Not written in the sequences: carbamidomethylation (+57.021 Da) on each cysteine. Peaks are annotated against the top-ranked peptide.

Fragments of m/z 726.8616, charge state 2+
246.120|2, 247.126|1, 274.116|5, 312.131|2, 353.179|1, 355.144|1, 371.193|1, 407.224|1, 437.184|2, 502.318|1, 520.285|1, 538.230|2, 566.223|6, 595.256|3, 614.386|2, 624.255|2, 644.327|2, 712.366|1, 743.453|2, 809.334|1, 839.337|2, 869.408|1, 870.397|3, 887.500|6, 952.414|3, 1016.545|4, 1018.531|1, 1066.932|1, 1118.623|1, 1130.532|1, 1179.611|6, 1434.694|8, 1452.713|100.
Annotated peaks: nothing assigned
Potential peptides: not identified
Precursor neutral mass: 1451.709 Da

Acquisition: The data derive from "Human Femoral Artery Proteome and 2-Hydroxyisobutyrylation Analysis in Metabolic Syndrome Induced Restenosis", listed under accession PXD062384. Biological source: Homo sapiens. The study examines how metabolic syndrome relates to restenosis after stenting in peripheral arterial disease, profiling the proteome and lysine 2-hydroxyisobutyrylation (Khib) in human femoral artery tissue. Whole-proteome and Khib-modified peptide analyses were performed on restenotic vessels from patients with and without metabolic syndrome. The protease here was trypsin. The data come from timsTOF Pro. Fragments with a clear isotope pattern were recalculated as singly charged ions.